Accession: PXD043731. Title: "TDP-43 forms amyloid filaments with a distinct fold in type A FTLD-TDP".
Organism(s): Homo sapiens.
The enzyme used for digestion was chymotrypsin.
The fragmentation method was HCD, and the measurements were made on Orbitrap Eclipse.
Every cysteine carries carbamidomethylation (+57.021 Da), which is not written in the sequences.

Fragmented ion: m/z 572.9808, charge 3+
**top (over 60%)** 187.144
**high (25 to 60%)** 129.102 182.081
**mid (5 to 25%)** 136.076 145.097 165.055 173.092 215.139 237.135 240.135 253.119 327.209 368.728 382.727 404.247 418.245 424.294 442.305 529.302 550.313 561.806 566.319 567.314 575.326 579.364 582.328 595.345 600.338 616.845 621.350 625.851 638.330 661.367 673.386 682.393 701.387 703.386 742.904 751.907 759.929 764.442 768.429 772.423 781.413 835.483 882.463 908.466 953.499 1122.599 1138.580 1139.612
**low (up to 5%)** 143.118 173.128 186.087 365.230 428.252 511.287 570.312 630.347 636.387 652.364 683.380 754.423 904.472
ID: TLKVHGQATGEKLTAY 0.99
Mods: none
Monoisotopic mass: 1715.9206 Da
Precursor error: -0.0 ppm
Matched intensity: 65%
Bond coverage: 12 of 15
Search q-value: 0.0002
Observed mass: 1715.921 Da
Annotated peaks: 182.08 is y1 | 253.12 is y2 | 595.35 is y5 | 781.41 is y7 | 882.46 is y8 | 953.50 is y9 | 1138.58 is y11 | 638.33 is y12(2+) | 751.91 is y14(2+) | 215.14 is b2 | 442.31 is b4 | 579.36 is b5 | 636.39 is b6 | 764.44 is b7 | 382.73 is b7(2+) | 835.48 is b8 | 418.25 is b8(2+) | 1122.60 is b11 | 561.81 is b11(2+) | 625.85 is b12(2+) | 682.39 is b13(2+) | 768.43 is b15(2+) | 742.90 is y14-18(2+) | 424.29 is b4-18 | 616.85 is b12-18(2+) | 673.39 is b13-18(2+) | 759.93 is b15-17(2+) | 187.14 is a2 | 567.31 is precursor-17(3+) | 145.10 is AT-28 internal | 173.09 is AT internal | 186.09 is GQ internal | 237.14 is VH internal | 365.23 is KVH internal | 428.25 is GEKL internal | 136.08 is Y immonium